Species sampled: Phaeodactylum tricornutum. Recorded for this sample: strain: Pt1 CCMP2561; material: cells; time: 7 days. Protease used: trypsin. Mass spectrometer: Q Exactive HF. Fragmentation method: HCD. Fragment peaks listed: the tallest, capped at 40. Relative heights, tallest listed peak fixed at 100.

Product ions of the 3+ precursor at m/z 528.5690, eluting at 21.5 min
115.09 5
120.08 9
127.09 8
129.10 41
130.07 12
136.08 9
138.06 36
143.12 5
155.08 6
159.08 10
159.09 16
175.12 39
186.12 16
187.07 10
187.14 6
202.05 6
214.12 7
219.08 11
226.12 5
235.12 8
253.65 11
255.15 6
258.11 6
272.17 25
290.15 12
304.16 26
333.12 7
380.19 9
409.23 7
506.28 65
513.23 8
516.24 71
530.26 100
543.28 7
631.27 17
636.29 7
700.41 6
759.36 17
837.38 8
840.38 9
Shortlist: {"AM[Oxidation]NVEWTDDPHPR": "99%"}
Mods: oxidation on M2; Monoisotopic mass: 1582.6834 Da; Intensity explained: 29%; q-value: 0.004
What each peak is: 155.08 = b(2)-CH4SO, 159.09 = Imm-W, 175.12 = y(1), 219.08 = b(2), 253.65 = y(4)++, 255.15 = y(2)-NH3, 272.17 = y(2), 333.12 = b(3), 409.23 = y(3), 506.28 = y(4), 837.38 = y(7)